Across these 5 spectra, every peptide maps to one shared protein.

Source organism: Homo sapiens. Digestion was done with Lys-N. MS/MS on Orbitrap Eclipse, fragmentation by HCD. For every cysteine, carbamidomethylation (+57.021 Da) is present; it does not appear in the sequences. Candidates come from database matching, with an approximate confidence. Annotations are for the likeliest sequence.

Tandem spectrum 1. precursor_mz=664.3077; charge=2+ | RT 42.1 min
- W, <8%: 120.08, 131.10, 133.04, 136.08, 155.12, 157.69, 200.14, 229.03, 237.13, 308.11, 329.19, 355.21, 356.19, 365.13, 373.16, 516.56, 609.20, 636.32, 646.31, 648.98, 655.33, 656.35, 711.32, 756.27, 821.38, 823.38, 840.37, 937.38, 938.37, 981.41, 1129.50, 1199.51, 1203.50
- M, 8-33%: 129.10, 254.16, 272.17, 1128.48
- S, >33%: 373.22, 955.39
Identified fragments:
373.22,y3
821.38,y7
981.41,y8
1128.48,y9
1199.51,y10
200.14,b2
711.32,b6
840.37,b7
955.39,b8
355.21,y3-H2O
356.19,y3-NH3
329.19,b3-H2O
937.38,b8-H2O
938.37,b8-NH3
254.16,int. PR
308.11,int. FC
120.08,Imm-F
133.04,Imm-C(cam)
Peptide candidates:
  KAFCGFEDPRT (confident, 99%)

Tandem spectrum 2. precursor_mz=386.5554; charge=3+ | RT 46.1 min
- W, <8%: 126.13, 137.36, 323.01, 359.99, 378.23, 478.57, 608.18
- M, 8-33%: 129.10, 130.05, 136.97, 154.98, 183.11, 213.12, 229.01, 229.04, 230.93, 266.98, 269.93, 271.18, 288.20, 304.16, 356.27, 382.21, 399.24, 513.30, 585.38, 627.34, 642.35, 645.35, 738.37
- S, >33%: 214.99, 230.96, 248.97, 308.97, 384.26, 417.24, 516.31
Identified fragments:
288.20,y2
417.24,y3
516.31,y4
645.35,y5
271.18,b3
384.26,b4
513.30,b5
642.35,b6
399.24,y3-H2O
627.34,y5-H2O
183.11,b2-NH3
356.27,a4
Peptide candidates:
  KAALEEVERL (confident, 99%)

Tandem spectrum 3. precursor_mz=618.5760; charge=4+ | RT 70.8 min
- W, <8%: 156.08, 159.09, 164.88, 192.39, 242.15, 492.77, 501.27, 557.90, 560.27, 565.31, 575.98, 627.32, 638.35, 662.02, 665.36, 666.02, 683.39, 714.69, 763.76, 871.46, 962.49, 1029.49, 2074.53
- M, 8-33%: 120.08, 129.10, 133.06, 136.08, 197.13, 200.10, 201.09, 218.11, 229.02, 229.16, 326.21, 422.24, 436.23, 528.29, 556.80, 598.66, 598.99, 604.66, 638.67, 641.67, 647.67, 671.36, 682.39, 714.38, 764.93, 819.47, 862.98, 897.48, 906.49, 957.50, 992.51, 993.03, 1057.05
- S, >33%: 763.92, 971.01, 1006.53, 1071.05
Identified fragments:
218.11,y2
871.46,b7
436.23,b7++
492.77,b8++
556.80,b9++
819.47,b13++
862.98,b14++
906.49,b15++
604.66,b15+++
971.01,b16++
647.67,b16+++
1006.53,b17++
671.36,b17+++
1071.05,b18++
714.38,b18+++
200.10,y2-H2O
201.09,y2-NH3
897.48,b15-H2O++
962.49,b16-NH3++
242.15,int. IQ
Peptide candidates:
  KRSIQEELQQLRQSSEAEIQA (confident, 99%)

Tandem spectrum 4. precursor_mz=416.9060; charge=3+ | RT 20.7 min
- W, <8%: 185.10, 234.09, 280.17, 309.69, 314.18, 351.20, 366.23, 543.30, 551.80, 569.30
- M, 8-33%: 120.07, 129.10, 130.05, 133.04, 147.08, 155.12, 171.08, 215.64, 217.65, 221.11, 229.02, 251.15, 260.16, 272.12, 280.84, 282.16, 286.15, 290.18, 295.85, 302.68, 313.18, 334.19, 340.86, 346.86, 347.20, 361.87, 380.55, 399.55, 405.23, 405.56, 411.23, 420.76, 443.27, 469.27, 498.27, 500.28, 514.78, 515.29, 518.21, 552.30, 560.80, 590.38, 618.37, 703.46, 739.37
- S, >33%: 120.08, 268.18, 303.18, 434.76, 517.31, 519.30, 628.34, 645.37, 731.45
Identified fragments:
147.08,y1
303.18,y2
517.31,y4
645.37,y5
129.10,b2++
302.68,b5++
130.05,y1-NH3
286.15,y2-NH3
500.28,y4-NH3
628.34,y5-NH3
314.18,y5-H2O++
551.80,y9-H2O++
552.30,y9-NH3++
411.23,p-NH3+++
120.08,Imm-F
Peptide candidates:
  KKFAEQTLRQ (confident, 99%)

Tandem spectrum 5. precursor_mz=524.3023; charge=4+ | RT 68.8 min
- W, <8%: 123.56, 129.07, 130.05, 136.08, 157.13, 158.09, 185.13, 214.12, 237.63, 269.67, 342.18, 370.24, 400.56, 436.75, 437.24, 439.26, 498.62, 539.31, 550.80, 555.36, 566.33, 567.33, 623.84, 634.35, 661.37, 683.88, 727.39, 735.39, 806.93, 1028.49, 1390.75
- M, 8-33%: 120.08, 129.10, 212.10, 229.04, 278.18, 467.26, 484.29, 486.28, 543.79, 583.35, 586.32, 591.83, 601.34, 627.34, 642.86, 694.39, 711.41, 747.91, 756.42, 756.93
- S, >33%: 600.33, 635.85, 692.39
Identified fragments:
539.31,y4
486.28,y7++
543.79,y8++
600.33,y9++
400.56,y9+++
635.85,y10++
692.39,y11++
756.42,y12++
370.24,b3
484.29,b4
583.35,b5
711.41,b6
591.83,y9-NH3++
627.34,y10-NH3++
683.88,y11-NH3++
747.91,y12-NH3++
467.26,b4-NH3
566.33,b5-NH3
694.39,b6-NH3
439.26,b8-H2O++
157.13,int. IA-CO
185.13,int. IA
342.18,int. QNV
136.08,Imm-Y
756.93,y12++ isotope
Peptide candidates:
  KLQNVQIALDYLRHRQV (confident, 99%)

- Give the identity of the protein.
  Plectin (PLEC, Q15149).